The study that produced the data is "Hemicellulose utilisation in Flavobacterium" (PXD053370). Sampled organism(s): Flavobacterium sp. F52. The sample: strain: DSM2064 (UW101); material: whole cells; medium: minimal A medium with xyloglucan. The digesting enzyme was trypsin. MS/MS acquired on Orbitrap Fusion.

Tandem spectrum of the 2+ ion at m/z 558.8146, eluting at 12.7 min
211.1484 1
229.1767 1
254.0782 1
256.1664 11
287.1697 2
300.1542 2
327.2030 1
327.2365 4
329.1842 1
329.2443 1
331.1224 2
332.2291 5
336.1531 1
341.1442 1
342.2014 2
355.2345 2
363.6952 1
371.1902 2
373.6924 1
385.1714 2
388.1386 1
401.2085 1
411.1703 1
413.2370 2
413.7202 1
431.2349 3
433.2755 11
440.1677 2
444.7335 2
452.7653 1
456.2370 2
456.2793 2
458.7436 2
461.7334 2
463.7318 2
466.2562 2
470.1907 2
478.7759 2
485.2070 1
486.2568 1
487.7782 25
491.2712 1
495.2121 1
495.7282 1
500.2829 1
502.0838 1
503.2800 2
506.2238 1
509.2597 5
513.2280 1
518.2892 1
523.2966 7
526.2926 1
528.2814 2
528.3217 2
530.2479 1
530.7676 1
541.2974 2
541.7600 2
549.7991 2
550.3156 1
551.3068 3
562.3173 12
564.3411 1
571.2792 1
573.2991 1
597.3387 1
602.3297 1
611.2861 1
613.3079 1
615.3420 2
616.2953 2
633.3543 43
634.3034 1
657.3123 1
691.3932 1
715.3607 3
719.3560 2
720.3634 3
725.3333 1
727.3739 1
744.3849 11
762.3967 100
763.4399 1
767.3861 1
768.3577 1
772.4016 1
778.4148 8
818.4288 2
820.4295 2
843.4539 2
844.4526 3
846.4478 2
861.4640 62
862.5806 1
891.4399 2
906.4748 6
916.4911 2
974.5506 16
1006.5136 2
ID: AALVEAETGKK
Reliability: weak, 50%
Also possible: AAIVEAETGKK, weak, 50%
I/L variants: identical fragment masses.
Precursor neutral mass: 1115.615 Da
Assigned peaks, assuming the first: b3 at 256.17, internal TGK at 287.17, internal VEA at 300.15, a4 at 327.24, y3 at 332.23, internal LVE at 342.20, b4 at 355.23, internal ALVE at 413.24, y8++ at 431.23, y4 at 433.28, y9-H2O++ at 478.78, y9++ at 487.78, y10++ at 523.30, y5 at 562.32, y6-H2O at 615.34, y6 at 633.35, y7-H2O at 744.38, y7 at 762.40, b8-H2O at 767.39, y8-H2O at 843.45, y8 at 861.46, y9 at 974.55